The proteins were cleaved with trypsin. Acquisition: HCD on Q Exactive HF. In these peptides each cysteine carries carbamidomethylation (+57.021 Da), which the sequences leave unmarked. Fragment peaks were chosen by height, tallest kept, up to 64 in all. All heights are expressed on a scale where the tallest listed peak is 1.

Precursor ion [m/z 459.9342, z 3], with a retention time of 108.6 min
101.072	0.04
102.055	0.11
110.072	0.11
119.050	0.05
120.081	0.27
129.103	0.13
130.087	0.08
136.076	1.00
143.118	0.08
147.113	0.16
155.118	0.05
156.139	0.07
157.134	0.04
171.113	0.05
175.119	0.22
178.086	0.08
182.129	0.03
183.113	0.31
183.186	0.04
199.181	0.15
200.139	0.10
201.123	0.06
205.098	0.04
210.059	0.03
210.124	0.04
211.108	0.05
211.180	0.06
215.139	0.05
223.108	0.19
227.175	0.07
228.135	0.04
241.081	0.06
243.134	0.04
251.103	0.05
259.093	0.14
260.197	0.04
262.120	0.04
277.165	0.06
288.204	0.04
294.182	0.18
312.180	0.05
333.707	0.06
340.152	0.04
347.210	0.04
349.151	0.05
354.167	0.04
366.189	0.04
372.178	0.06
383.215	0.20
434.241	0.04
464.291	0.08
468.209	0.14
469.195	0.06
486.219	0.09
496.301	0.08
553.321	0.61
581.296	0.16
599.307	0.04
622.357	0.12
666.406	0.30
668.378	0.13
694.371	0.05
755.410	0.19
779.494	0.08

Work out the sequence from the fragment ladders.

The precursor has m/z 459.9342 and charge 3+, which gives a neutral mass of 1376.781 Da.

y series, reading in from the C-terminus, initial value water plus a proton (19.018):
y1 175.119: +156.101 = R
y2 312.180: +137.061 = H
y3 383.215: +71.035 = A
y4 496.301: +113.086 = L/I
y5 553.321: +57.020 = G
y6 666.406: +113.085 = L/I
y7 779.494: +113.088 = L/I
Intact peptide (MH+) less the final y ion: 598.29 = a gap that this step does not resolve

The b series goes from the N-terminus, and its starting value is a proton (1.007):
b2 228.135: +227.128 = a gap consistent with A + R, or L/I + N, or Q + V
b4 486.219: +258.084 = a mass that would fit E + E
b5 599.307: +113.088 = L/I

Combined: [227.128][258.084]LLLGLAHR. These steps give only the mass of each gap. L is written for L/I.

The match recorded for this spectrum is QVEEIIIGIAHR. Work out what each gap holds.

- QV: calculated 227.127, observed 227.128
- EE: calculated 258.085, observed 258.084
Calculated mass 1376.778 Da; observed 1376.781 Da.

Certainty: secure, 99%
Fragment ions: a1 101.072, imm. E 102.055, imm. H 110.072, y1 175.119, a2 200.139, b2-H2O 210.124, b2-NH3 211.108, b2 228.135, y5²⁺ 277.165, y2 312.180, y6²⁺ 333.707, b3-NH3 340.152, int(EEI-H2O) 354.167, y3-NH3 366.189, int(EEI) 372.178, y3 383.215, b4-H2O 468.209, b4-NH3 469.195, b4 486.219, y4 496.301, y5 553.321, b5-H2O 581.296, b5 599.307, y6 666.406, b6-H2O 694.371, y7 779.494